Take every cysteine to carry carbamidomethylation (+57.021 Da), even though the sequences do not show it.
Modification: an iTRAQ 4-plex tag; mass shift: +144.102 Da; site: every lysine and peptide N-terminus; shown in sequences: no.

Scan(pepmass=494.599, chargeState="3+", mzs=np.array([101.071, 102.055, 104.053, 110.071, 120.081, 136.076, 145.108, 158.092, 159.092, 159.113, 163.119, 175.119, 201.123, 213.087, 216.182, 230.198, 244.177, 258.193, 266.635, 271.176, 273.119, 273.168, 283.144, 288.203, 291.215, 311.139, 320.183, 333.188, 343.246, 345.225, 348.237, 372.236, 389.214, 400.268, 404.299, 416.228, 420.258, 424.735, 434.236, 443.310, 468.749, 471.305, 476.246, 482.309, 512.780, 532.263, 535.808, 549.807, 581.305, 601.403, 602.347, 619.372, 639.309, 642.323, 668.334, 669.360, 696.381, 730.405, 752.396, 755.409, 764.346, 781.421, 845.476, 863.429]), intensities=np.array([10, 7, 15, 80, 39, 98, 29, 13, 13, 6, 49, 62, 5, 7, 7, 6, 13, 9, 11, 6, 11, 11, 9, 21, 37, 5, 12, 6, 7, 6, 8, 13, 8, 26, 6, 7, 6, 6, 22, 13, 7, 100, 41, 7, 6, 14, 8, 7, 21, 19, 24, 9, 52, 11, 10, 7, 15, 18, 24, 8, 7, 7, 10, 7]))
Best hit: VVGAMQLYSVDR (0.99)
Modified residues: only the fixed ones
Chemical formula: C62[13C]3H108N17[15N]O19S
Explained intensity: 50%
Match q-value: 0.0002
Observed mass: 1480.775 Da
Annotated peaks: 175.119 = y1, 389.214 = y3, 476.246 = y4, 639.309 = y5, 752.396 = y6, 244.177 = b1, 343.246 = b2, 400.268 = b3, 471.305 = b4, 602.347 = b5, 730.405 = b6, 158.092 = y1-NH3, 273.119 = y2-NH3, 863.429 = y7-NH3, 216.182 = a1, 443.310 = a4, 101.071 = immonium Q, 104.053 = immonium M, 136.076 = immonium Y, 145.108 = whole tag

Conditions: The sample was sourced from Mus musculus. The enzyme used for digestion was trypsin. Instrument | Q Exactive.